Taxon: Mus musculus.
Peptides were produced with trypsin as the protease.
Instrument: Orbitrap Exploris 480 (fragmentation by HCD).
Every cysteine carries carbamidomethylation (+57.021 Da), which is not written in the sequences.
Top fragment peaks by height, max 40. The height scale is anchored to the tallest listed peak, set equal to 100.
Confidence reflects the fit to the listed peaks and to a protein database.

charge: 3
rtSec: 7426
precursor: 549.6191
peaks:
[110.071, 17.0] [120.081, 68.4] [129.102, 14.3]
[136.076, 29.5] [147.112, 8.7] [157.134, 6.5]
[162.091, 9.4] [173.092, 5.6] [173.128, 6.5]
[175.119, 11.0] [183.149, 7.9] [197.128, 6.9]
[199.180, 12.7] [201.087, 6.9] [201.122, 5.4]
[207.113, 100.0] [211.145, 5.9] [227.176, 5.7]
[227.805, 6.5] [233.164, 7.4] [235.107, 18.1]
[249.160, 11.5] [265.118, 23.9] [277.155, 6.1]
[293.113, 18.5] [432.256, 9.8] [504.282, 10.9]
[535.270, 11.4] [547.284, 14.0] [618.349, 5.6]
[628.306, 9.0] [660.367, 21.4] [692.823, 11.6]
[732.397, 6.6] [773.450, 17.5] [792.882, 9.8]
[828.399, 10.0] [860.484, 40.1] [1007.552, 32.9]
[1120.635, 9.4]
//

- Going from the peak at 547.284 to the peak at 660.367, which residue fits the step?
  That is a gap of 113.083, so it matches leucine or isoleucine (L/I) (residue mass 113.084).

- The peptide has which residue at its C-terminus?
  Lysine, symbol K.

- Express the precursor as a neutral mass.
  The value is 1645.835 Da, the product of (m/z − 1.00728) and 3.

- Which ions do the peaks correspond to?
  207.113 = a2 | 120.081 = imm. F | 860.484 = y7 | 1007.552 = y8 | 136.076 = imm. Y | 265.118 = int EY-CO | 660.367 = y5 | 293.113 = int EY | 235.107 = b2 | 773.450 = y6 | 129.102 = y1-H2O | 547.284 = y4 | 199.180 = int LI-CO | 249.160 = int YL-CO | 504.282 = y8^2+ | 432.256 = y3 | 1120.635 = y9 | 147.112 = y1 | 173.128 = int SL-CO | 277.155 = int YL | 227.176 = int LI | 201.122 = int SL

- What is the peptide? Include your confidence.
  SFEYLFSLIDREK [99%]